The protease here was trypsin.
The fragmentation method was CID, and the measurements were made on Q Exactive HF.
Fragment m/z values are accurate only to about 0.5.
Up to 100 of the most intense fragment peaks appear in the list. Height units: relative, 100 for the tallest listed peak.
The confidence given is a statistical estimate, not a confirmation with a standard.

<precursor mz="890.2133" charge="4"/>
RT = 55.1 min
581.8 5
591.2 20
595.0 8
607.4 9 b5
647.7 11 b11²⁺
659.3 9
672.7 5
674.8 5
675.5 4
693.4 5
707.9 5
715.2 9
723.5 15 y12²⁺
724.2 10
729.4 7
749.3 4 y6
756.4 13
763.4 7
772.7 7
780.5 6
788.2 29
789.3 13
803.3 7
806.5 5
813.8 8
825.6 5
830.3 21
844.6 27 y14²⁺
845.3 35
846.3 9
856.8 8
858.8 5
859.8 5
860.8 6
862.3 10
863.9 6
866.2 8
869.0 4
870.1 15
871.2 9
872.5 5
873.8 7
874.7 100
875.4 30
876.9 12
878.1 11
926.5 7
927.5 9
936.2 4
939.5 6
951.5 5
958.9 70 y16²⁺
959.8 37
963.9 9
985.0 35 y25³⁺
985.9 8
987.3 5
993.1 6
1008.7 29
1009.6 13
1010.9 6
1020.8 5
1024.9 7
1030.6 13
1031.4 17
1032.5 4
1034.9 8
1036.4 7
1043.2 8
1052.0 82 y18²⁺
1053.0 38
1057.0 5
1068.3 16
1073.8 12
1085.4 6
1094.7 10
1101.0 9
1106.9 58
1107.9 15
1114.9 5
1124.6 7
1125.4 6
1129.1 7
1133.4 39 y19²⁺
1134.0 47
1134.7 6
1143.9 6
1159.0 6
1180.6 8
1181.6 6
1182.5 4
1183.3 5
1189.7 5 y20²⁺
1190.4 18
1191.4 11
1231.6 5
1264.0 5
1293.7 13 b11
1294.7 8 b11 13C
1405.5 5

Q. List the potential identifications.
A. IQVEHPVTEM(+15.99)IYSVDLIEEQIRVAM(+15.99)GEKLR 98%

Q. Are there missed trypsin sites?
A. 2, on the C-terminal side of R22 and K28.

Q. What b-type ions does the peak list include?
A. b5 and b11.

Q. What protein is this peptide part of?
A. Biotin carboxylase, chloroplastic (CAC2, O04983), residues 365 to 394 (shared; other genes: 4).